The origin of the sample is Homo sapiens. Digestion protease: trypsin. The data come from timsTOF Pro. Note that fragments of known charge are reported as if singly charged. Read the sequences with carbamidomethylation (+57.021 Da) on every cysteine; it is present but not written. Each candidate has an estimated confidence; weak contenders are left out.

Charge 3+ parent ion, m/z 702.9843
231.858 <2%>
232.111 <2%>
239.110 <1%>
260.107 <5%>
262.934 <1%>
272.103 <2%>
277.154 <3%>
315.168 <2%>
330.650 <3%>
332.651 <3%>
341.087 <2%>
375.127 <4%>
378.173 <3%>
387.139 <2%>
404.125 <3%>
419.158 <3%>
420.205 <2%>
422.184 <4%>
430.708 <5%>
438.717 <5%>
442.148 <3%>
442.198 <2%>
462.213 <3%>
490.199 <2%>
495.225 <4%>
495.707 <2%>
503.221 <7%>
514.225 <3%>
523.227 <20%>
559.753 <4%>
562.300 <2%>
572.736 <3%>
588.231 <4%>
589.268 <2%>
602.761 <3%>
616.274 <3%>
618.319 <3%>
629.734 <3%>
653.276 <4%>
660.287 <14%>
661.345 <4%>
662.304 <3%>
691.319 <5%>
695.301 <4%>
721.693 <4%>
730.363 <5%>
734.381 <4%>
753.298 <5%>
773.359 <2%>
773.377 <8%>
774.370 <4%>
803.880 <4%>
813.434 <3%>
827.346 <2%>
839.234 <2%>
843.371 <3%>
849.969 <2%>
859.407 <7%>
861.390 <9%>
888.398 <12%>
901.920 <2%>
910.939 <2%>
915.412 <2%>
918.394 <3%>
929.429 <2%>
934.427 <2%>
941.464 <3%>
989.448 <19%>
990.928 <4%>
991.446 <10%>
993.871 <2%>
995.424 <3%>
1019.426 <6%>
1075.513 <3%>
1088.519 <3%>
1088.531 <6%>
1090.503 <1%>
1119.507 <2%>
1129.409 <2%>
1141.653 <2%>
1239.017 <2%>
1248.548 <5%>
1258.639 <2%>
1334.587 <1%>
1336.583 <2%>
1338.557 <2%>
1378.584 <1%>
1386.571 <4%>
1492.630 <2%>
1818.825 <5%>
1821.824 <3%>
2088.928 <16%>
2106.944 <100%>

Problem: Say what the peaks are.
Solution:
422.18	y3 +CSR
523.23	y4 +T
660.29	y5 +H
330.65	y5++
773.38	y6 +L
888.40	y7 +D
989.45	y8 +T
495.23	y8++
1088.52	y9 +V
1248.55	y10 +C
1818.83	y15
503.22	b4
730.36	b6 +IN
859.41	b7 +E
1019.43	b8 +C
559.75	b9++ +V
1334.59	b11 +TD
843.37	b14++ +LHT
616.27	y10-NH3++
272.10	b2-NH3
2106.94	precursor
404.13	int(NEC)
490.20	int(ECVT)

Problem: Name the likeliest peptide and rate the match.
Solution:
  KCVDINECVTDLHTCSR (0.99)

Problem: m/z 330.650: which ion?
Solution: The peak at m/z 330.650 is assigned to y5++, which represents the last 5 residues (HTCSR), charge 2+.

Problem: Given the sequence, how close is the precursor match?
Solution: We calculate m/z 702.9837, so the error is +0.9 ppm.

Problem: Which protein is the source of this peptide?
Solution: Isoform 2 of Fibulin-2 (FBLN2, P98095-2), residues 763 to 779.

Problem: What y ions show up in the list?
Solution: y3, y4, y5, y6, y7, y8, y9, y10 and y15.